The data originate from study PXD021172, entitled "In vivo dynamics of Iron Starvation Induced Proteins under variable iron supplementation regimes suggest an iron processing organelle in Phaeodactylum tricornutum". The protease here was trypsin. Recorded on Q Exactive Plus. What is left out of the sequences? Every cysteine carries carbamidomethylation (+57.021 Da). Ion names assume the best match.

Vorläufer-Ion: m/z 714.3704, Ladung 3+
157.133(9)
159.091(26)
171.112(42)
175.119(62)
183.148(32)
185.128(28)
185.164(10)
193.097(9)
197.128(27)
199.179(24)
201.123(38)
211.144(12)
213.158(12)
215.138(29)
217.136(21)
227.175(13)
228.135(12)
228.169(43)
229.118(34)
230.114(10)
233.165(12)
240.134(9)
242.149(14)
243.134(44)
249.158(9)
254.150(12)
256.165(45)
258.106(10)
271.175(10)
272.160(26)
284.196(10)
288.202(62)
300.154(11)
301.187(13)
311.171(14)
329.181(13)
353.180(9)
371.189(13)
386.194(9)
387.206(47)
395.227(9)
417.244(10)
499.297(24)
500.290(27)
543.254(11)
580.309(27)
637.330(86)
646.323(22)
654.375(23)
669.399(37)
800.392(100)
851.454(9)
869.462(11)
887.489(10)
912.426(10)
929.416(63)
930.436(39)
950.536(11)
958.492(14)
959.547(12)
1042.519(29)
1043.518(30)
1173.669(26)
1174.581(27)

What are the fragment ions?
b2 = 171.112, y1 = 175.119, y2-NH3 = 271.175, b3 = 284.196, y2 = 288.202, int(LQS-H2O) = 311.171, int(LQS) = 329.181, int(LEQ-H2O) = 353.180, int(LEQ) = 371.189, b4-H2O = 395.227, y3 = 417.244, y4 = 580.309, y5 = 637.330, b6 = 654.375, y6 = 800.392, b8-H2O = 851.454, b9-H2O = 950.536, y8 = 1042.519, y8 13C = 1043.518

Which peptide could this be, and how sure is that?
AVLEQLQSVMLEYGYEIR (almost certain)

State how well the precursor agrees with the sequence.
Theory gives m/z 714.3698; the error is then +0.9 ppm.

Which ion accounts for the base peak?
The peak at m/z 800.392 is the ion y6, which here means the last 6 residues (YGYEIR), charge 1+.